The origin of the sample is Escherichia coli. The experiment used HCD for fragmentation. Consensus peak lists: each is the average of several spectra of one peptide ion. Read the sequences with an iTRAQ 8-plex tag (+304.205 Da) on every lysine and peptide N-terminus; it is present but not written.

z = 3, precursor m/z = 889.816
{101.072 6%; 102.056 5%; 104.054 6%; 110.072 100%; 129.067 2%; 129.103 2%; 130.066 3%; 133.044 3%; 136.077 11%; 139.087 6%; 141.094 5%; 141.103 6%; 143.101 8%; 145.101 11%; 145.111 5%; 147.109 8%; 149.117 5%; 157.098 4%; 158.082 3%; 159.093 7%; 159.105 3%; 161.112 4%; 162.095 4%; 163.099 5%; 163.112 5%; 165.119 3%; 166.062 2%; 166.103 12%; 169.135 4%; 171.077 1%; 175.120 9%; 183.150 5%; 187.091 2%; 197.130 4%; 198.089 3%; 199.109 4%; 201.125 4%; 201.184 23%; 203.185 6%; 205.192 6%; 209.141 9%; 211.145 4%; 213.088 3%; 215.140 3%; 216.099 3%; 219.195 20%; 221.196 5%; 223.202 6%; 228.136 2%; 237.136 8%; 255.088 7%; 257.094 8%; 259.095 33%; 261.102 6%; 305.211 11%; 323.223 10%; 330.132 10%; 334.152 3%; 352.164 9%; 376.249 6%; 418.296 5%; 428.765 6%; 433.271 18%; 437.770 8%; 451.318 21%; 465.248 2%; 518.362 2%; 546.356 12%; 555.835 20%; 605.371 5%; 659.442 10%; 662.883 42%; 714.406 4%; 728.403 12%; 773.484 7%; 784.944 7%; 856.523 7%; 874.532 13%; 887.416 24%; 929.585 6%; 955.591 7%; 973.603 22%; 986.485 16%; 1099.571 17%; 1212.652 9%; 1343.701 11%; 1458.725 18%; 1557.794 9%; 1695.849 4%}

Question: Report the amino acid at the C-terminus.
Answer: Glutamate, i.e. E.

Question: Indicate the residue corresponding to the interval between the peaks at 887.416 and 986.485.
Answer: Delta = 99.069; match: valine (V) (residue mass 99.068).

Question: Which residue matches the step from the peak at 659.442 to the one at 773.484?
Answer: Gap of 114.042 observed, consistent with residue mass 114.043 for asparagine (N).

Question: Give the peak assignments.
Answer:
101.072  Imm-Q
102.056  Imm-E
104.054  Imm-M
110.072  Imm-H
169.135  VP-CO internal
183.150  PL-CO internal
197.130  VP internal
198.089  NT-H2O internal
201.125  TV internal
209.141  VH-CO internal
211.145  PL internal
216.099  NT internal
228.136  IN internal
237.136  VH internal
259.095  y2-H2O
305.211  tag ion
330.132  y5-H2O++
352.164  HVD internal
433.271  b1
518.362  a2
546.356  b2
555.835  b7++
605.371  b8++
659.442  b3
662.883  b9++
728.403  b10++
773.484  b4
784.944  b11++
856.523  b5-H2O
874.532  b5
887.416  y7
955.591  b6-H2O
973.603  b6
986.485  y8
1099.571  y9
1212.652  y10
1343.701  y11
1458.725  y12
1557.794  y13

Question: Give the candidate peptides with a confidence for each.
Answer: {"QLINTVHVDMLIVPLRDEEE": "99%"}

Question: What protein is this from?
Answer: Universal stress protein A (uspA, P0AED0), residues 125 to 144.

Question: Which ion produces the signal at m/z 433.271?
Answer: The m/z 433.271 peak is b1, meaning the first residue (Q), charge 1+.

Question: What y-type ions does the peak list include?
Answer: y7, y8, y9, y10, y11, y12 and y13.

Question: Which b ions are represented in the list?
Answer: b1, b2, b3, b4, b5, b6, b7, b8, b9, b10 and b11.